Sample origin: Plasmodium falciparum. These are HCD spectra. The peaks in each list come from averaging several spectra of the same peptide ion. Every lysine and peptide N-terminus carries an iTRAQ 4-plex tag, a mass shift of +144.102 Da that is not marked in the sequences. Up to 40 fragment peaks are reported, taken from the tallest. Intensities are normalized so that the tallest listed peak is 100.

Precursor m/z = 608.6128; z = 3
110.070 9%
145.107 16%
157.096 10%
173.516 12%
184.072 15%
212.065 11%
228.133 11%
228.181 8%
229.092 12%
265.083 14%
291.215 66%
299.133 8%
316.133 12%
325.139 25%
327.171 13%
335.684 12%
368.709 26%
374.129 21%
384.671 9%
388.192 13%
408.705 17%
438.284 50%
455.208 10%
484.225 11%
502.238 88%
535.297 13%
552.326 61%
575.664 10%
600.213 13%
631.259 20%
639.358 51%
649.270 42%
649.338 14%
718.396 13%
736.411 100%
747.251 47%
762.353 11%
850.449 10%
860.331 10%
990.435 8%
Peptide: SS[Phospho]SNM[Oxidation]INNPSNFK (confidence 45%); else SSS[Phospho]NM[Oxidation]INNPSNFK (confidence 35%); else S[Phospho]SSNM[Oxidation]INNPSNFK (confidence 15%)
Localization is not certain.
Fragment ions (best match):
cleaved tag 145.107
int IN 228.133
int NN 229.092
y1 291.215
int NPS 299.133
y5(2+) 368.709
b3-H3PO4 388.192
y2 438.284
b4-H3PO4 502.238
y3-NH3 535.297
y3 552.326
b4 600.213
y4 639.358
b5-H3PO4 649.270
y5-H2O 718.396
y5 736.411
b5 747.251
b6-H3PO4 762.353
y6 850.449
b6 860.331
b8-H3PO4 990.435